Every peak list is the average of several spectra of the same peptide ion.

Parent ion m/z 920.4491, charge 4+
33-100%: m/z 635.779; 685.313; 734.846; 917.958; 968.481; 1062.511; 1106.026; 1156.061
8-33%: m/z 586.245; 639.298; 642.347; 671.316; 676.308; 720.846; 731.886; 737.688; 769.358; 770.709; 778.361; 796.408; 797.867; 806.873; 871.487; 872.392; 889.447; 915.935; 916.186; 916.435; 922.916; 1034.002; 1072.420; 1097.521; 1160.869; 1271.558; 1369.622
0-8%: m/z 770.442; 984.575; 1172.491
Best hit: VVDSTHPGFSAGDVVSGMTGWEDYSLITKPEQLR, high
Mods: none; Molecular formula: C162H248N42O54S; Calculated mass: 3677.7672 Da; Cleavages seen: 16 of 33; Residues whose order the peaks leave open: D3-H6, P7-D13, D23-L26, P30-R34
Assigned peaks: 1106.03: y19++, 635.78: b13++, 685.31: b14++, 1062.51: y18++, 917.96: y15++, 968.48: y16++, 734.85: b15++, 642.35: y5, 889.45: y14++, 778.36: b16++, 1034.00: y17++, 796.41: y13++, 871.49: y7, 1369.62: b14, 797.87: b17-H2O++, 916.44: precursor-NH3++++ M+1, 770.71: y20+++, 806.87: b17++, 737.69: y19+++, 922.92: b19++, 639.30: b6, 916.19: precursor-NH3++++, 1160.87: y32+++, 676.31: b14-H2O++, 1097.52: y19-NH3++, 769.36: b16-H2O++, 872.39: b18++, 731.89: y12++, 915.94: precursor-H2O++++, 984.58: y8, 770.44: y6

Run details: Species sampled: Zea mays. The method of fragmentation was CID.